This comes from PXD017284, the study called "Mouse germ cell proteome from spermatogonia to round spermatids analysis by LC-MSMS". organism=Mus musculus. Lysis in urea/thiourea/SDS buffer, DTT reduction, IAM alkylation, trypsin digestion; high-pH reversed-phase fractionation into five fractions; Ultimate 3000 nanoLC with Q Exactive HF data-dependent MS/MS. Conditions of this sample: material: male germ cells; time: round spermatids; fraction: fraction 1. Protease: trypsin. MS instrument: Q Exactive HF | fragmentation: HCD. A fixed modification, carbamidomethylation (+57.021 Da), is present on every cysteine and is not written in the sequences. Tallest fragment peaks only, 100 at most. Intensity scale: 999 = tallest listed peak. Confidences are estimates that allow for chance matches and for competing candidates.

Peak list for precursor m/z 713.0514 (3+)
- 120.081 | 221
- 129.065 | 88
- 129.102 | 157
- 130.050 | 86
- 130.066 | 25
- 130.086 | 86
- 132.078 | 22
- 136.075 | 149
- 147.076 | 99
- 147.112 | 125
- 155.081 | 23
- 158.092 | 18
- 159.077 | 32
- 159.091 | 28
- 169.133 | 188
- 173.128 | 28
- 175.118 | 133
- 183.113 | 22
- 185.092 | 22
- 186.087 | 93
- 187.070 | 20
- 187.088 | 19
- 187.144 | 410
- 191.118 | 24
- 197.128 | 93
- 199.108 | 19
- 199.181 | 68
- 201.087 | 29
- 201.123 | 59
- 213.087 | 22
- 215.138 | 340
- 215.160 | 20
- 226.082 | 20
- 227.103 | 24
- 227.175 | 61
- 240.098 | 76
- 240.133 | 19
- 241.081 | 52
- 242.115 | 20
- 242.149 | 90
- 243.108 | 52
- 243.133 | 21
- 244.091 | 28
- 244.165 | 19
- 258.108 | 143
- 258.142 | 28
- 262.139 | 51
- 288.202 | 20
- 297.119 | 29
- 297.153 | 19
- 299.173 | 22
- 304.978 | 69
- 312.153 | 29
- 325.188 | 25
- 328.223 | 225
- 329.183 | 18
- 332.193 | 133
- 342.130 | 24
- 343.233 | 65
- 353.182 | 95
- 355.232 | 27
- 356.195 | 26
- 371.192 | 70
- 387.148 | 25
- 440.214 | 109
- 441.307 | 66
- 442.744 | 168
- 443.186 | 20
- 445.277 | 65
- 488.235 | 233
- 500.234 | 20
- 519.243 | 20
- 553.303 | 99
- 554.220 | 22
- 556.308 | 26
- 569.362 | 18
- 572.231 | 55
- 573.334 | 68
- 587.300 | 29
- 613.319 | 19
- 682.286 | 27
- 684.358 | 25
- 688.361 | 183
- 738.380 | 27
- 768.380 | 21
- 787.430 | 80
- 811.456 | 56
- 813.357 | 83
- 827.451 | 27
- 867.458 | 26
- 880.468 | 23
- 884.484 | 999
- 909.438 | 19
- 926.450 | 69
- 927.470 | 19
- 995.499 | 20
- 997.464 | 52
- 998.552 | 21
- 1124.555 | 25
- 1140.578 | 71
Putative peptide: TILLQEEANQIPVDQLGQK
Estimated probability: 99%
Chemical formula: C93H157N25O32
Calculated monoisotopic mass: 2136.1426 Da
Intensity explained: 62%
Backbone bonds with an ion: 13 of 18
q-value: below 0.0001
Source protein: Ubiquitin carboxyl-terminal hydrolase 40 (Usp40, Q8BWR4)
Position in protein: 350-368
Organism: Mus musculus
Observed mass: 2136.132 Da
Peak identities:
- 147.112: y1
- 332.193: y3
- 445.277: y4
- 573.334: y5
- 688.361: y6
- 787.430: y7
- 884.484: y8
- 442.744: y8^2+
- 215.138: b2
- 328.223: b3
- 441.307: b4
- 569.362: b5
- 827.451: b7
- 1140.578: b10
- 129.102: y1-H2O
- 130.086: y1-NH3
- 258.142: y2-NH3
- 556.308: y5-NH3
- 867.458: y8-NH3
- 197.128: b2-H2O
- 880.468: b8-H2O
- 995.499: b9-NH3
- 187.144: a2
- 158.092: internal AN-CO
- 186.087: internal AN
- 199.181: internal IL-CO
- 201.087: internal EA
- 227.175: internal IL
- 240.098: internal QE-H2O
- 242.149: internal LQ
- 243.108: internal NQ
- 244.091: internal DQ
- 258.108: internal QE
- 299.173: internal QLG
- 312.153: internal PVD
- 353.182: internal LQE-H2O
- 355.232: internal LLQ
- 356.195: internal NQI
- 371.192: internal LQE
- 387.148: internal QEE
- 440.214: internal PVDQ
- 443.186: internal EANQ
- 500.234: internal LQEE